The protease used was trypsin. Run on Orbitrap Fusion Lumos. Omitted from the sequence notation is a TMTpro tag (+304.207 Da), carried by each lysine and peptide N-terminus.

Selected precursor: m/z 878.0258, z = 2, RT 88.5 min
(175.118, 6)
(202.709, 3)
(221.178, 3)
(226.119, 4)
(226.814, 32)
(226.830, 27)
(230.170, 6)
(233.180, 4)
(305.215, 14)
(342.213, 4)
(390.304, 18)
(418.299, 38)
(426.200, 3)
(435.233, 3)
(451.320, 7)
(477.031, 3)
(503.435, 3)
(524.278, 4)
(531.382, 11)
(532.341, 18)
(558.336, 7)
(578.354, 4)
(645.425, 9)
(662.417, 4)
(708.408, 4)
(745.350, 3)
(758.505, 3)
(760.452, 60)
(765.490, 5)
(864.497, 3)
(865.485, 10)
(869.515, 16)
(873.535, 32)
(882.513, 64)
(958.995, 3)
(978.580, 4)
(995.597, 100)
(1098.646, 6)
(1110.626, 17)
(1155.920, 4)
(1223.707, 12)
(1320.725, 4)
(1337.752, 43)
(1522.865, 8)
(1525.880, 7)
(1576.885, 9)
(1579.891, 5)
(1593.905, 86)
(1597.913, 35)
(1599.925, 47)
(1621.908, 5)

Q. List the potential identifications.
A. INLDIPGAVAQALR
Conf.: firm

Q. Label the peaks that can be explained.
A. y1 at 175.118 | internal PGA at 226.119 | cleaved tag at 305.215 | y3-NH3 at 342.213 | a1 at 390.304 | b1 at 418.299 | internal PGAVAQ at 524.278 | b2 at 532.341 | y5 at 558.336 | b3 at 645.425 | b4 at 760.452 | y9-NH3 at 865.485 | parent-NH3++ at 869.515 | b5 at 873.535 | y9 at 882.513 | y10-NH3 at 978.580 | y10 at 995.597 | b8 at 1098.646 | y11 at 1110.626 | y12 at 1223.707 | y13-NH3 at 1320.725 | y13 at 1337.752